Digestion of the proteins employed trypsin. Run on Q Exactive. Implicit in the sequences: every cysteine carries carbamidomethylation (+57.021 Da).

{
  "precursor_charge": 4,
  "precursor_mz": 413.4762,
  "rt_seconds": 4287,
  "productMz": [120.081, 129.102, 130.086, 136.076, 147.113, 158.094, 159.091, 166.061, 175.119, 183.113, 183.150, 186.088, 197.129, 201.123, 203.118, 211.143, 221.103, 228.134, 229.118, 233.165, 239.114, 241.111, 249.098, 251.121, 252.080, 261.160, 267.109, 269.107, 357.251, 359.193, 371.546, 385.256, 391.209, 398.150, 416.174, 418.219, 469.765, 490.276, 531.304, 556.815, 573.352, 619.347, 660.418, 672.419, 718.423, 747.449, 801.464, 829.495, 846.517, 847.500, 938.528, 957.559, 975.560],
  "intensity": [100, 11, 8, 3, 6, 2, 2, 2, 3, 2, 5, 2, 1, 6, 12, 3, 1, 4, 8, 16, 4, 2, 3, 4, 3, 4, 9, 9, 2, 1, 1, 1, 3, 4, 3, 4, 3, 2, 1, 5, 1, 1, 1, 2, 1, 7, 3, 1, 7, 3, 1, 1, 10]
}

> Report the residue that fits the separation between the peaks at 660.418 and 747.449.
Difference 87.031, in line with serine (S) (residue mass 87.032).

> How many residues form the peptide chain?
13 amino acid residues.

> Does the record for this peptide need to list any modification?
No reportable modification.

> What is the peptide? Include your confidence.
- FLFMHEVSFRPIK	0.99

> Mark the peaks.
120.081: Imm-F
233.165: a_2
129.102: y_1-18
975.560: y_8
269.107: MH internal
267.109: HE internal
130.086: y_1-17
229.118: EV internal
846.517: y_7
747.449: y_6
201.123: EV-28 internal
147.113: y_1
556.815: y_9^2
183.150: PI-28 internal
239.114: HE-28 internal
261.160: b_2
398.150: MHE internal
249.098: HE-18 internal
391.209: SFR internal
211.143: PI internal
416.174: FMH internal
241.111: MH-28 internal
357.251: y_3
490.276: VSFR internal
829.495: y_7-17
660.418: y_5
957.559: y_8-18
371.546: y_9^3

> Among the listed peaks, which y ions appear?
y1, y3, y5, y6, y7, y8 and y9.